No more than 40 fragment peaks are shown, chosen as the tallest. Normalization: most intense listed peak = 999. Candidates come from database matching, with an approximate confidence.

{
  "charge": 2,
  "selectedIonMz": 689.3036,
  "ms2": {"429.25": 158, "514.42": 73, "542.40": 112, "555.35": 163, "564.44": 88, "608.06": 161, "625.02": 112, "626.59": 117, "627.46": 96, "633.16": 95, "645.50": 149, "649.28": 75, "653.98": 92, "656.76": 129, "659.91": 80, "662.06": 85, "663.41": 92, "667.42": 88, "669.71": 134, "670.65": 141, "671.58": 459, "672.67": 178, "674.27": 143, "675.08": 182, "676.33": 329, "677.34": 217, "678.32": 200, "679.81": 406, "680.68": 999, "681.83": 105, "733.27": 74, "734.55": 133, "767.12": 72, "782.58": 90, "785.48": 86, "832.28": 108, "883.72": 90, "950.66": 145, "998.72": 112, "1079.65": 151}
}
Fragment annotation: y5 (645.50), y6 (782.58), y9^2 (564.44), y10^2 (608.06), b6 (733.27), p-H2O^2 (680.68)
Proposed sequence: YSEDTHYSFTK
Match confidence: near certain, 99%
PTMs: none
Chemical formula: C62H84N14O22
Mass error: +3.0 ppm
Cleavages seen: 4 of 10
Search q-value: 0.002
Peptide ends: one end was not made by the enzyme

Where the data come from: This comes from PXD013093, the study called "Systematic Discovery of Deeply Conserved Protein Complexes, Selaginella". The sample under study is from Selaginella moellendorffii. Experimental condition: run type: fraction series; material: green tissue; extract: native protein extract, size exclusion chromatography; fraction: SEC fraction 05. Peptides were generated by digestion with trypsin. The mass spectrometer used for acquisition was Orbitrap Fusion Lumos. Fragment m/z values are accurate only to about 0.5.